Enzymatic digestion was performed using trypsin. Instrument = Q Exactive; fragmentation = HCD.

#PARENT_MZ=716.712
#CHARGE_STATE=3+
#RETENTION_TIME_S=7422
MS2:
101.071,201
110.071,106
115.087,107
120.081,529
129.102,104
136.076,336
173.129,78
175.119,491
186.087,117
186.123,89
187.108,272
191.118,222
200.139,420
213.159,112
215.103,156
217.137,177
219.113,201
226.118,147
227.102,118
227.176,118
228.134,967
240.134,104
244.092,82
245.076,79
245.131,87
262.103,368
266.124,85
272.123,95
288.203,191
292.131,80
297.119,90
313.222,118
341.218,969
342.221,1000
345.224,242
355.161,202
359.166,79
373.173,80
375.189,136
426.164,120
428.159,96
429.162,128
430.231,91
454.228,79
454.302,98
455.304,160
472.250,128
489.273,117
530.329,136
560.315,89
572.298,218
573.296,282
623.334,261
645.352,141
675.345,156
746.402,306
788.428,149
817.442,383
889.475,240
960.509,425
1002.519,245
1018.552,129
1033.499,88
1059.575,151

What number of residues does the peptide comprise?
20 residues long.

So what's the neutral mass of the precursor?
The calculation (m/z − 1.00728) × 3 returns 2147.114 Da.

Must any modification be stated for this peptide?
No, none.

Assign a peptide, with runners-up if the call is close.
IMIHQPLGGAQGQATDIEIR
How sure: almost certain, 99%

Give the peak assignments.
Imm-Q 101.071 | Imm-H 110.071 | y1 175.119 | a2 217.137 | b2 245.131 | y2 288.203 | y4 530.329 | b5 623.334 | y5 645.352 | y6 746.402 | y7 817.442 | y9 1002.519 | b10 1018.552

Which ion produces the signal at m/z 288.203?
Peak at m/z 288.203, assigned y2: the last 2 residues (IR), charge 1+.

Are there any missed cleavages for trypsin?
None present.